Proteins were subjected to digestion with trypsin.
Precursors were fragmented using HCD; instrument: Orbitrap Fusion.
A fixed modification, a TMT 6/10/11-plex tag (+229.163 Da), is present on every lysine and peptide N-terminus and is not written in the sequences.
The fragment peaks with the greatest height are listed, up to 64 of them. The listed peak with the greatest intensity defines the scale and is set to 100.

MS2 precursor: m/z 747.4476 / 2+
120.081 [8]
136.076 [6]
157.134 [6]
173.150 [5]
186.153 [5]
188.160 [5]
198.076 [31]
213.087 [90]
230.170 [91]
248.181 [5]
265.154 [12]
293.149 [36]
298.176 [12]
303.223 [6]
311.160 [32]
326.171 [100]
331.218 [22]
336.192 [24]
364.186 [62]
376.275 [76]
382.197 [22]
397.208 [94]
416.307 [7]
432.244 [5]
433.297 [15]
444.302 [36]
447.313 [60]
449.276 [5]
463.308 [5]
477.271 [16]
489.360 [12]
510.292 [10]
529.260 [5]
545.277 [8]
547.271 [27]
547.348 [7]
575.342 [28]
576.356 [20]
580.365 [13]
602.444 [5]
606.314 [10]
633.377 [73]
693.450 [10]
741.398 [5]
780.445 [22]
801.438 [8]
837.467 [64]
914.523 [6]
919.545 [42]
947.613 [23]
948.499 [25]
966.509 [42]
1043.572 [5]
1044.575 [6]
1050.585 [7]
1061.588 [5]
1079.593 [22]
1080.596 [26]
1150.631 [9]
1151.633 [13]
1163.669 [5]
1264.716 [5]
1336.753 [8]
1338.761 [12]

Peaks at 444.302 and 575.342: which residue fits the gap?
The step is 131.040; methionine (M) has residue mass 131.040 and matches it.

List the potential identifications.
TLMPELFGK (99%)

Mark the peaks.
whole tag at 230.170, y1 at 376.275, y6 at 919.545, b2 at 444.302, b3 at 575.342, b1 at 331.218, y2 at 433.297, y3 at 580.365, y4 at 693.450, imm. F at 120.081, b5 at 801.438, a3 at 547.348, y7 at 1050.585, a2 at 416.307, a1 at 303.223, b7-H2O isotope at 1044.575, b6 at 914.523, b7 at 1061.588, y8 at 1163.669, b7-H2O at 1043.572

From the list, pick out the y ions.
y1, y2, y3, y4, y6, y7 and y8.